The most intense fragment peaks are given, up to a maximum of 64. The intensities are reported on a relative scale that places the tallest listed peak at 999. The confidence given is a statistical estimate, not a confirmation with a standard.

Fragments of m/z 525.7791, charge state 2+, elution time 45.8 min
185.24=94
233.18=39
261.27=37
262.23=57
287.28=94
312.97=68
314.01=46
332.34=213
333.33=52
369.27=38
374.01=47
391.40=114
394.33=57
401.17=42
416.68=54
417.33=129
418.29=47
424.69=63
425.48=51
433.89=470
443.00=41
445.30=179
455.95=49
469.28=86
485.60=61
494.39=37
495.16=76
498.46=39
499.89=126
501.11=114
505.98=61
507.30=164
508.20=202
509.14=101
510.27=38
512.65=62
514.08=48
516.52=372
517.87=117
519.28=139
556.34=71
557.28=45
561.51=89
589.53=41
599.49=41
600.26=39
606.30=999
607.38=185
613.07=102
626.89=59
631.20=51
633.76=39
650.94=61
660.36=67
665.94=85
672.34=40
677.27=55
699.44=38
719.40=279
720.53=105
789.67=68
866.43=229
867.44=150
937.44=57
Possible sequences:
1) LAFLSQESR	very high
Modifications: none
Formula: C46H75N13O15
Calculated monoisotopic mass: 1049.5506 Da
Intensity explained: 57%
Backbone bonds with an ion: 7 of 8
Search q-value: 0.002
Species: Homo sapiens
Termini: one end was not made by the enzyme
Fragment ions:
* 185.24 = b2
* 262.23 = y2
* 332.34 = b3
* 391.40 = y3
* 417.33 = a4
* 433.89 = y7++
* 445.30 = b4
* 469.28 = y8++
* 516.52 = prec-H2O++
* 519.28 = y4
* 606.30 = y5
* 607.38 = y5 M+1
* 660.36 = b6
* 719.40 = y6
* 720.53 = y6 M+1
* 866.43 = y7
* 867.44 = y7 M+1
* 937.44 = y8

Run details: Source organism: Homo sapiens. The digesting enzyme was trypsin. The peptide ions were fragmented by CID; the mass spectrometer was LTQ Orbitrap Velos. Low-resolution MS/MS; allow 0.5 m/z on fragment masses.